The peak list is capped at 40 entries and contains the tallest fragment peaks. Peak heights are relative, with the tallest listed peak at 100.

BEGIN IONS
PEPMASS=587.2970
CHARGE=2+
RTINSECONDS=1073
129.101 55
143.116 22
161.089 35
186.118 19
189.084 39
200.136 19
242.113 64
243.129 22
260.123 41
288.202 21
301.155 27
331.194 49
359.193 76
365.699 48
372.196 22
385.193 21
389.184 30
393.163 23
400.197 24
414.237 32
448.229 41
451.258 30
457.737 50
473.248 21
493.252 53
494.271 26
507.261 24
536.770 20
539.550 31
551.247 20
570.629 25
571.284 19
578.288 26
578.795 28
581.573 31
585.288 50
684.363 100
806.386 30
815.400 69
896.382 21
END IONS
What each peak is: 288.202 y2+ +LR, 448.229 y3+ +C(+57.02), 585.288 y4+ +H, 684.363 y5+ +V, 815.400 y6+ +M, 457.737 y7++ +V, 493.252 y8++ +A, 536.770 y9++ +S, 189.084 b2+ +TS, 260.123 b3+ +A, 359.193 b4+ +V, 242.113 b3-H2O+, 571.284 b6-H2O+, 331.194 a4+, 578.288 parent-H2O++, 389.184 internal-SAVM, 578.795 parent-H2O++ M+1
Interpretation: TSAVMVHC(+57.02)LR (confident)
PTMs: carbamidomethylation on C8 | Mass error: +0.0 ppm | Explained intensity: 55% | Bond coverage: 8 of 9 | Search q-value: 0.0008 | From protein: Liver carboxylesterase 1 (CES1, P23141) | Location: 278-287 | Organism: Homo sapiens | Observed mass: 1172.579 Da | Specificity: one end was not made by the enzyme

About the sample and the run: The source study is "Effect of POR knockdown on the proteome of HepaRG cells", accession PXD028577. This one is from Homo sapiens. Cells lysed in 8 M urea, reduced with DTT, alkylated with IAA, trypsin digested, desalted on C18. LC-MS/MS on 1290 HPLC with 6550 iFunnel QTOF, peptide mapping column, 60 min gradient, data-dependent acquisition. The sample: strain: HepaRG; material: differentiated HepaRG cells. Proteolysis was carried out with trypsin. Acquired on 6550 iFunnel Q-TOF LC/MS.